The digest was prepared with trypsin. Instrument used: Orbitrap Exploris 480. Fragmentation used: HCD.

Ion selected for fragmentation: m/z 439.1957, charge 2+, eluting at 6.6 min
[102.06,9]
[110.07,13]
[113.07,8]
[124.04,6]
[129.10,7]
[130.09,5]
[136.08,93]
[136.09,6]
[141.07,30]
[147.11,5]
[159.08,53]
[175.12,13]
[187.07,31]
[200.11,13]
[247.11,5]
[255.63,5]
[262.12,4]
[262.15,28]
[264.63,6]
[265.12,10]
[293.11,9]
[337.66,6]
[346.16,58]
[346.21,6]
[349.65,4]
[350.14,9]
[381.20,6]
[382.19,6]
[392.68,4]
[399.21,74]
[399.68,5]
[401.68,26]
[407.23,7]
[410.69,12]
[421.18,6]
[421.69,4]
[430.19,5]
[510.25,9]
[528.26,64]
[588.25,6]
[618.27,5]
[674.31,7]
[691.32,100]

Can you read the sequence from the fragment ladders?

Converting the precursor at m/z 439.1957 (2+) to neutral mass gives 876.377 Da.

Start at 19.018 (water plus a proton) and follow the y series from the C-terminus:
y1 175.12: +156.10 = R
y2 262.15: +87.03 = S
y3 399.21: +137.06 = H
y4 528.26: +129.05 = E
y5 691.32: +163.06 = Y
Remaining mass between the last y ion and MH+: 186.06 = possibly W, or A + D, or E + G

b series, N-terminal residue first, counted from a proton (1.007):
b? 187.07: +186.06 = possibly W, or A + D, or E + G
b? 350.14: +163.07 = Y

Sequence with mass gaps: [186.06]YEHSR.

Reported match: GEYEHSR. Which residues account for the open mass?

Gap 186.06 -> GE (186.064)
The peptide's calculated mass is 876.373 Da.

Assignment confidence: very high, 99%
Fragment assignments: y(5) 691.32, imm(Y) 136.08, y(3) 399.21, y(4) 528.26, y(5)++ 346.16, a(2) 159.08, b(2) 187.07, y(2) 262.15, y(6)-H2O++ 401.68, imm(H) 110.07, y(1) 175.12, y(6)++ 410.69, int(EY-CO) 265.12, int(EY) 293.11, imm(E) 102.06, b(3) 350.14, y(4)-H2O 510.25, y(4)++ 264.63, y(3)-H2O 381.20, y(4)-H2O++ 255.63, precursor-H2O++ 430.19